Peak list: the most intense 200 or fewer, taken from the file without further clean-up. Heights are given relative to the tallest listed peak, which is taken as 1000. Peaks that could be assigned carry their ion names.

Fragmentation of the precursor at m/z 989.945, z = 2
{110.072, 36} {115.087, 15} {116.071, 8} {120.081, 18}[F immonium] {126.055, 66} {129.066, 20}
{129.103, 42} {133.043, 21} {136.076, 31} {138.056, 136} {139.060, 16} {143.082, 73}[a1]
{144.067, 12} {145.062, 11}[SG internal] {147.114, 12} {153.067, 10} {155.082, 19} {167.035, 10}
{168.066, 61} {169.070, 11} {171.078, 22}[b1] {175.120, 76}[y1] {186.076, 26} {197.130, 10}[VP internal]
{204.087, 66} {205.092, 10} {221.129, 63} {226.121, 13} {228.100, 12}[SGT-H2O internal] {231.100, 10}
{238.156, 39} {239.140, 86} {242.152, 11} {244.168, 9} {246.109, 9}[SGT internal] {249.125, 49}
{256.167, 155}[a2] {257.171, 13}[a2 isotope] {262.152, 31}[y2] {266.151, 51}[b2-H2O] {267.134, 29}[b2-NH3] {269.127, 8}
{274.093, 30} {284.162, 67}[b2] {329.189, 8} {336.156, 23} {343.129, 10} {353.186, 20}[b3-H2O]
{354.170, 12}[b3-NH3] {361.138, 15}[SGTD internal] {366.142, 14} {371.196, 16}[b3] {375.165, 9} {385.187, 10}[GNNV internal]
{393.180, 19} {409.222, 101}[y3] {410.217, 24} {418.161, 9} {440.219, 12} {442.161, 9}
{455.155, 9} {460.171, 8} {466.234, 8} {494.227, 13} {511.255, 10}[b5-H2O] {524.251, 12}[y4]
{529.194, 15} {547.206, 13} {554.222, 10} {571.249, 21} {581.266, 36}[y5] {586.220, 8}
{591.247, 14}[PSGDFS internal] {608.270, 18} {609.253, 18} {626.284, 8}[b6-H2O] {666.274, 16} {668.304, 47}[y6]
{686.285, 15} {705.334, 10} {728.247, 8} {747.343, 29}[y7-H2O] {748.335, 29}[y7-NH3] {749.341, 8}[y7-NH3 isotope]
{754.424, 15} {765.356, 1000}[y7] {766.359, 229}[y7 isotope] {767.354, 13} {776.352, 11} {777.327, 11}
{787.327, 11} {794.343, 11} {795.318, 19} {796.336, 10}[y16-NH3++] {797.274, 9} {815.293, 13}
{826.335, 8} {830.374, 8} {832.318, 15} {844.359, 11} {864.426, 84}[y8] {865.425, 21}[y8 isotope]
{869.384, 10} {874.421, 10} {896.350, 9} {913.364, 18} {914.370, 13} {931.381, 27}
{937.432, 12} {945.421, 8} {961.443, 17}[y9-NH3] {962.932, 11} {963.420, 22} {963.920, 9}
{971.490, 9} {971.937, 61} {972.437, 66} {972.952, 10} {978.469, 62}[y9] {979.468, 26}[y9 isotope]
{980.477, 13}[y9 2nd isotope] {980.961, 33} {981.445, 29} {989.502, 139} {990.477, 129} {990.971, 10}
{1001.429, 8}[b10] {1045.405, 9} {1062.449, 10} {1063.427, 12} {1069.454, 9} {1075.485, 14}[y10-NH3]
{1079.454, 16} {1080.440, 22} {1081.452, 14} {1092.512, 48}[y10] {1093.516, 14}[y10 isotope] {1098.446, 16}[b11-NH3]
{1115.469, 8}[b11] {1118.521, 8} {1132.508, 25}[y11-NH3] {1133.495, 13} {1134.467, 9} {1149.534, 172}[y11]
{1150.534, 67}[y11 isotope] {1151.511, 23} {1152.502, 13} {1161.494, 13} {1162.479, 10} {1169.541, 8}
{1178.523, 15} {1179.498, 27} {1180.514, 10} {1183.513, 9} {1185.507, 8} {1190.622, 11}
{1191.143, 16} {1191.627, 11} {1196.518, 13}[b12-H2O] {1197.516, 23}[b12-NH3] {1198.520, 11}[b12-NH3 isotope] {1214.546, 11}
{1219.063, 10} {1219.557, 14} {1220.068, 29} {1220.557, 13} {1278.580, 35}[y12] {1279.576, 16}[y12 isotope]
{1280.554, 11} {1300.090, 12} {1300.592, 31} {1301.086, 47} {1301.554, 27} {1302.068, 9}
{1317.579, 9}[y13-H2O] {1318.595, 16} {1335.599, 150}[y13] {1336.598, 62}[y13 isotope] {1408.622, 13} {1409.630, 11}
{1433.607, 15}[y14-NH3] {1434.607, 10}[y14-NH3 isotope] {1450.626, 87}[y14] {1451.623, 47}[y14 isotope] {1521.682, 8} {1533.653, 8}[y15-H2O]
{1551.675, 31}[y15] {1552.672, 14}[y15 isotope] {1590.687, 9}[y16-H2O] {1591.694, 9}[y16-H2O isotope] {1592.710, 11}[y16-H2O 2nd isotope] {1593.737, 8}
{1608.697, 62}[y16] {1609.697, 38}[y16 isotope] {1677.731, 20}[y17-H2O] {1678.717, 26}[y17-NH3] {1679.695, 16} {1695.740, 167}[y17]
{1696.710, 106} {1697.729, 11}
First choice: [Acetyl]-QISGTDGEGNNVPSGDFSR
ID confidence: 85%
Formula: C80H123N25O34 | Calculated mass: 1977.8664 Da | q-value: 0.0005 | Taxon: Homo sapiens | Residues whose order the peaks leave open: none

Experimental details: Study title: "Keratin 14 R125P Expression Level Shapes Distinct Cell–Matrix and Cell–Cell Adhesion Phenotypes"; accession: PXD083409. Sample from Homo sapiens. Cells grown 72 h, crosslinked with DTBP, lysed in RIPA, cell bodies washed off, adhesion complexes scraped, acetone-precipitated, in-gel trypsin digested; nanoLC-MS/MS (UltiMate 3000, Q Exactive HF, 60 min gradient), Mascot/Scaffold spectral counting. Recorded for this sample: material: integrin adhesion complexes from keratinocytes; time: 72 h culture; extract: DTBP-crosslinked integrin adhesion complex isolation, in-gel trypsin digestion. Protease used: trypsin. Spectra were acquired on Q Exactive HF.